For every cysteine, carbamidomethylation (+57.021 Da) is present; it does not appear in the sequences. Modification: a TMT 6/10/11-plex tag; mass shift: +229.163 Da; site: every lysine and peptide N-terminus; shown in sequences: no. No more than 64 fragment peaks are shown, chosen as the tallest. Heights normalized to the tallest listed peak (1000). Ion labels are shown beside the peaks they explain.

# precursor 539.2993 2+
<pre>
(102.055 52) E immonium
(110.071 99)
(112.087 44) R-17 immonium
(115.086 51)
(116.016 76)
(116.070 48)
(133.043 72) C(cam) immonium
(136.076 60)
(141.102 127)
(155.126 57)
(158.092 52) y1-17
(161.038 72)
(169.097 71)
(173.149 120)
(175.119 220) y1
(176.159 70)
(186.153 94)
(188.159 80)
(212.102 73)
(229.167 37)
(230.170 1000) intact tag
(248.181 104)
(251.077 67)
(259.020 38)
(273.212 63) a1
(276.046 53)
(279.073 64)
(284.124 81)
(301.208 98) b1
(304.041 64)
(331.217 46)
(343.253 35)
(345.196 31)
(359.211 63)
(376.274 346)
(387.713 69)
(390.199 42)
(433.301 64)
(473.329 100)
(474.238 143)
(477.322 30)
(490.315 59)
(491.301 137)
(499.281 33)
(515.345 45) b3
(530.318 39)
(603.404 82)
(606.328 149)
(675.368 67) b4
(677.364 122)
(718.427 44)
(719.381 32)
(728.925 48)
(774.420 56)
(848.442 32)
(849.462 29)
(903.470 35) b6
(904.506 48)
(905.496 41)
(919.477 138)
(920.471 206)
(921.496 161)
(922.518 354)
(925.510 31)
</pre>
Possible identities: {"ALTCVER": 0.40}

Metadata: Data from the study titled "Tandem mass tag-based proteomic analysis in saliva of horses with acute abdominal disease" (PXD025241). The sample was obtained from Equus caballus. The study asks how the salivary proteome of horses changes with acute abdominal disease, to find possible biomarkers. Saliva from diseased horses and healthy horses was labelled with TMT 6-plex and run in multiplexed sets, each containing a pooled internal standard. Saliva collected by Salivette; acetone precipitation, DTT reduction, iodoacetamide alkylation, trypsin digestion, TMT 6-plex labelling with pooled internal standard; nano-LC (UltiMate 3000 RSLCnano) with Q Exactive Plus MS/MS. Experimental condition: material: saliva; mixed conditions: acute abdominal disease and healthy horses with pooled internal standard. The digest was prepared with trypsin. Mass spectrometer used: Q Exactive Plus.